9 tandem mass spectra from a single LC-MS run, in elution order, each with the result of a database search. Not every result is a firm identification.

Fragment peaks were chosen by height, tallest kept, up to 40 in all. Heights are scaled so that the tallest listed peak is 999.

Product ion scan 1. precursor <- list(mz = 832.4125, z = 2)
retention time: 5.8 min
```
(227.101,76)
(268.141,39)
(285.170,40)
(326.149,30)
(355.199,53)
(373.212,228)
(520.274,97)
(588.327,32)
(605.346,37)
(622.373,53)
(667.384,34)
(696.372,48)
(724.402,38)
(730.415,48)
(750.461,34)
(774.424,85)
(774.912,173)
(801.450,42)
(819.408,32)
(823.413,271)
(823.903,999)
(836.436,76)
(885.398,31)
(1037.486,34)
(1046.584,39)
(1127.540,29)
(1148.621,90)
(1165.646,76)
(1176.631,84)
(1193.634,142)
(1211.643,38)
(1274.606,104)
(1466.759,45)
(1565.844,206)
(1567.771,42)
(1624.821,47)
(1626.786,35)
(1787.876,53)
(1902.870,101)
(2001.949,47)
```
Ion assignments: y3 +PEK 373.21 | y4 +F 520.27 | y6 +PL 730.42 | y7 +A 801.45 | b2 +QR 285.17 | b6 696.37 | y3-H2O 355.20 | b2-NH3 268.14 | b8-H3PO4 836.44 | b10-H3PO4 1046.58 | b10-NH3 1127.54 | b11-H3PO4 1193.63 | b11-NH3 1274.61 | precursor-H2O^2 823.41 | precursor-NH3^2 823.90 | PE internal 227.10
Assignment: QRPVSQS[+79.9663]APLFPEK
Confidence: medium
Also possible: QRPVS[+79.9663]QSAPLFPEK [very low]

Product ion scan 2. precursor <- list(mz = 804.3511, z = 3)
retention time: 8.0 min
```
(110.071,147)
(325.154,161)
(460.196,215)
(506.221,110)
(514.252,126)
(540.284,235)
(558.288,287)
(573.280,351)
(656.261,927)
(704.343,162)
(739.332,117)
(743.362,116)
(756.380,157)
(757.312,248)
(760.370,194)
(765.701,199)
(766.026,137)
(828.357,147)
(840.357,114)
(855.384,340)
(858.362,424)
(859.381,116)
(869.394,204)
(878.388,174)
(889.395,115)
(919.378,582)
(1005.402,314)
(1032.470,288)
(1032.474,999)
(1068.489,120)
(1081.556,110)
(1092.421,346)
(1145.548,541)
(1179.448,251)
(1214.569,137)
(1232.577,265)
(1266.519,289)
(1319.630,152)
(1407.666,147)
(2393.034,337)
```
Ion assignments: y6 656.26 | y7 +T 757.31 | y8 +T 858.36 | y9 +M[+15.9949] 1005.40 | y10 +S 1092.42 | y11 +S 1179.45 | b7 919.38 | b7^2 460.20 | b8 +L 1032.47 | b9 +L 1145.55 | b9^2 573.28 | b10 +S 1232.58 | b11 +S 1319.63 | b15^2 878.39 | y6-H3PO4 558.29 | y8-H3PO4 760.37 | y8-H2O 840.36 | b7-CH4SO 855.38 | b9-CH4SO 1081.56 | b10-H2O 1214.57 | b15-H2O^2 869.39
Assignment: M[+15.9949]EEERVELLSSSM[+15.9949]TTPTSS[+79.9663]GK
Confidence: low
Also possible: M[+15.9949]EEERVELLSSSM[+15.9949]TTPTS[+79.9663]SGK [low]; M[+15.9949]EEERVELLSSSM[+15.9949]TTPT[+79.9663]SSGK [very low]

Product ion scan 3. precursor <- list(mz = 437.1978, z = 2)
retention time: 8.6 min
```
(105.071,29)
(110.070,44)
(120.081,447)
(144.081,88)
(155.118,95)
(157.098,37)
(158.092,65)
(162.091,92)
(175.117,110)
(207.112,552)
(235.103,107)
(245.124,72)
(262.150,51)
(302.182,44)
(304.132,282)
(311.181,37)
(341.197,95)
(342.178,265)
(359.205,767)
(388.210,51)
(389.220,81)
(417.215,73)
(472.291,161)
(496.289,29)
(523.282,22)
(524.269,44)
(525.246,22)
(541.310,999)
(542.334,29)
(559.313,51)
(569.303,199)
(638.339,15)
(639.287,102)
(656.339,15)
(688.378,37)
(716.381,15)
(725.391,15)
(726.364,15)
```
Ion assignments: y1 +R 175.12 | y2 +S 262.15 | y3 +P 359.21 | y4 +I 472.29 | y5 +S[+79.9663] 639.29 | y1-NH3 158.09 | y2-NH3 245.12 | y3-H2O 341.20 | y3-NH3 342.18 | y5-H3PO4 541.31 | y6-H3PO4 688.38 | b3-H3PO4 304.13 | b4-H3PO4 417.22 | a2 207.11 | precursor-H3PO4^2 388.21 | immonium F 120.08
Assignment: SFS[+79.9663]IPSR
Confidence: high
Precursor mass error: +2.0 ppm

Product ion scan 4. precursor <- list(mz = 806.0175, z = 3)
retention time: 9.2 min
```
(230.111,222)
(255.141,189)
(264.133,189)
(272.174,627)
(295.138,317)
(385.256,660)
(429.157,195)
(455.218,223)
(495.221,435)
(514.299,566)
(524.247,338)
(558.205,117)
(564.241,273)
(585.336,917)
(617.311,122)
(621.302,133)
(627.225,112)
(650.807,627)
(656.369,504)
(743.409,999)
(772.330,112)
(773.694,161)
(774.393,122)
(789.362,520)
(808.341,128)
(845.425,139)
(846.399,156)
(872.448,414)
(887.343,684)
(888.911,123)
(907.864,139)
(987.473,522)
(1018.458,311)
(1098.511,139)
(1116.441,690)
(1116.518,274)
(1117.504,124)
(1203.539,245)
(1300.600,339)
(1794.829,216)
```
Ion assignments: nothing assigned
Assignment: unassigned

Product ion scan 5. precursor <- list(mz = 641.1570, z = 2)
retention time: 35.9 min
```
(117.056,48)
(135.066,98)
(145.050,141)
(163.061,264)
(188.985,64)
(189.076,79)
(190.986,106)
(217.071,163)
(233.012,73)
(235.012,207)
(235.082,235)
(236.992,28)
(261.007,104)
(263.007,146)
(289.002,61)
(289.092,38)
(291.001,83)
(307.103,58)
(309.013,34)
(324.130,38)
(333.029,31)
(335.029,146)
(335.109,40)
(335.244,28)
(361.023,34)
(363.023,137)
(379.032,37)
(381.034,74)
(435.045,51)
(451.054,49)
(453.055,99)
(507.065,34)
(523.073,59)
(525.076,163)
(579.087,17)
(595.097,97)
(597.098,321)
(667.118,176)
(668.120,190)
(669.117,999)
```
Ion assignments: nothing assigned
Assignment: no confident match

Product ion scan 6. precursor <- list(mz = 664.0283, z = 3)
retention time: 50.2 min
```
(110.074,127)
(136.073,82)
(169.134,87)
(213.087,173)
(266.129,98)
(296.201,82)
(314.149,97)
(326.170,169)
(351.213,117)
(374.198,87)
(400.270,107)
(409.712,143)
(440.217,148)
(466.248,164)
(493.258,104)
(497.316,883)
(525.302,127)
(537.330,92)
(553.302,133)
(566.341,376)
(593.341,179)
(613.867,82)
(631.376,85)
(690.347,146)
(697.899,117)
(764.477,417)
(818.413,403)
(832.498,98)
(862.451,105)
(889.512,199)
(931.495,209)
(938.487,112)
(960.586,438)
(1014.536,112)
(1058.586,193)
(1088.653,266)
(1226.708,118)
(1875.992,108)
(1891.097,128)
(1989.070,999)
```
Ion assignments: y8 818.41 | y8^2 409.71 | y9^2 +L 466.25 | b9 931.50 | immonium Y 136.07
Assignment: VVALYENAAKLVGMEGPTK
Confidence: very low

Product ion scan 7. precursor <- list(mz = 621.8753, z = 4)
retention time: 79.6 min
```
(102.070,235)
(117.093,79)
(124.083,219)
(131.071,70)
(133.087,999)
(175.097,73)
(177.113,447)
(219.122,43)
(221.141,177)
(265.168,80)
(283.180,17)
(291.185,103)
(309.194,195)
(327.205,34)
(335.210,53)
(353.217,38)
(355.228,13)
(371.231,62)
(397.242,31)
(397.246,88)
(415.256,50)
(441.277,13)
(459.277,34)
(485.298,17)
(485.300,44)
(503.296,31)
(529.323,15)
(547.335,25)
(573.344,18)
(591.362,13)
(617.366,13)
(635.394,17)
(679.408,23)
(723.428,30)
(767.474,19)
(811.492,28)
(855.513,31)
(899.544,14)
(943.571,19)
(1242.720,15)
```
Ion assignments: nothing assigned
Assignment: no peptide assigned

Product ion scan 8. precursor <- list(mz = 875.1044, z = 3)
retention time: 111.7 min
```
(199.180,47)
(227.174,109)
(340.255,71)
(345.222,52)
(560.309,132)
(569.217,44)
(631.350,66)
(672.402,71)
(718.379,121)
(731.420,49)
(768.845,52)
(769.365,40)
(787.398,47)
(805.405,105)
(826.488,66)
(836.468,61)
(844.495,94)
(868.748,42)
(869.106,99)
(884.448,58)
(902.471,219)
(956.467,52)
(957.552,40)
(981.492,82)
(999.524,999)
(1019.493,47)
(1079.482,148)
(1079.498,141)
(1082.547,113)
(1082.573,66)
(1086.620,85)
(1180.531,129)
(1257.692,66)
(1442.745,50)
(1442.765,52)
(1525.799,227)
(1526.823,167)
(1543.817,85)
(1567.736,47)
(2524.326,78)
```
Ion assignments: y3 +GIR 345.22 | y6 +GSA 560.31 | y7 +A 631.35 | y8 +S 718.38 | y9 +S 805.41 | y10 +P 902.47 | y11 +P 999.52 | y12 +T[+79.9663] 1180.53 | y16^2 768.85 | b2 +LI 227.17 | b3 +L 340.26 | b7 672.40 | b9 +TA 844.50 | b11 +LE 1086.62 | b13 +GN 1257.69 | b15 +NA 1442.77 | y9-H2O 787.40 | y10-H2O 884.45 | y11-H2O 981.49 | y12-H3PO4 1082.55 | y17-H3PO4 1567.74 | y23-H3PO4^2 1019.49 | b9-H2O 826.49 | b16-H3PO4 1525.80 | a2 199.18 | precursor-H2O^3 868.75 | precursor-NH3^3 869.11
Assignment: LILFGGATALEGNNAT[+79.9663]PPSSAGSAGIR with an M+1 precursor
Confidence: fairly high

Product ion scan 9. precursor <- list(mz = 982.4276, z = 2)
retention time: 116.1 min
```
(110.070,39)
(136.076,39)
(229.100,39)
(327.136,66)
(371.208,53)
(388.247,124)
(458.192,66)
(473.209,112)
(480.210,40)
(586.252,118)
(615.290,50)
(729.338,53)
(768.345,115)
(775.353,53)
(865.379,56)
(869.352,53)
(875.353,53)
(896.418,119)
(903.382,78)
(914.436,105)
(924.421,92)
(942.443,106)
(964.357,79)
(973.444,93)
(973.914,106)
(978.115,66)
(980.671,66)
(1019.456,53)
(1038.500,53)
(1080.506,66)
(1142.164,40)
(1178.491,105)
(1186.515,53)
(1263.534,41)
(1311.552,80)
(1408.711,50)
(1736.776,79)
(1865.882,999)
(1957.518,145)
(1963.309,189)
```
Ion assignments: y3 +GRR 388.25 | y9 914.44 | y11 +PS[+79.9663] 1178.49 | b5 458.19 | b7 +GA 586.25 | y3-NH3 371.21 | y5-NH3 615.29 | y7-NH3 729.34 | y9-H2O 896.42 | y11-H3PO4 1080.51 | y15-H3PO4 1408.71 | b9-H2O 768.35 | precursor-H2O^2 973.44 | precursor-NH3^2 973.91
Assignment: [+42.0106]-AASGEGASLPS[+79.9663]PAGGEDGRR
Confidence: medium
Also possible: [+42.0106]-AASGEGAS[+79.9663]LPSPAGGEDGRR [very low]

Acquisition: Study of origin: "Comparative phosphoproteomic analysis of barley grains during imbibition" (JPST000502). The study asks how after-ripening, which reduces grain dormancy, changes phosphosignaling in barley embryos during water imbibition. Freshly harvested and after-ripened half-grains were imbibed for 0, 1, 3 and 10 h, and the phosphoproteomes of the dissected embryos were compared. Experimental condition: organism: Hordeum vulgare; strain: Golden Promise; material: embryo; extract: phosphopeptide enrichment (HAMMOC, titania). The sample was digested using trypsin. Tandem mass spectra were obtained on TripleTOF 5600.